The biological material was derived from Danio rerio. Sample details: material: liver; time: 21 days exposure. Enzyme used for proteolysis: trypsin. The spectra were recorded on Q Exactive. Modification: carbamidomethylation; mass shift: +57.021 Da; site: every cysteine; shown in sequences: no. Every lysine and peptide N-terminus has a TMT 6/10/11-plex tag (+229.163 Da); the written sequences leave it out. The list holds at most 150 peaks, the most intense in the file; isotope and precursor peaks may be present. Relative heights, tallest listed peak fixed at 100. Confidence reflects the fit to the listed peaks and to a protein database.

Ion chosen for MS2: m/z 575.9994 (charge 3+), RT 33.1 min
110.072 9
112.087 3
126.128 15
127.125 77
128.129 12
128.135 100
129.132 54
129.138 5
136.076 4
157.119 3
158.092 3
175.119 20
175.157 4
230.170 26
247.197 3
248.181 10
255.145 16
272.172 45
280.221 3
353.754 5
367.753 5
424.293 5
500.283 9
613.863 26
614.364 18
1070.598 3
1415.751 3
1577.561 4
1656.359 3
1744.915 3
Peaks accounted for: 128.135 tag reporter | 127.125 tag reporter | 129.132 tag reporter | 272.172 y2+ | 613.863 b6++ | 230.170 tag ion | 175.119 y1+ | 614.364 b6++ iso1 | 255.145 y2-NH3+ | 126.128 tag reporter | 128.129 tag reporter | 500.283 y4+ | 424.293 b3++ | 367.753 b2++ | 129.138 tag reporter | 136.076 immonium Y | 112.087 immonium R-NH3 | 158.092 y1-NH3+
Candidate sequences:
#1 KFIYTDVEPR [0.99]
Precursor error: -6.0 ppm
Explained intensity: 89%
Backbone bonds with an ion: 5 of 9
Protein match: Glyoxylate reductase/hydroxypyruvate reductase (grhprb, F1QYH7)
Location: 212-221
Precursor neutral mass: 1724.976 Da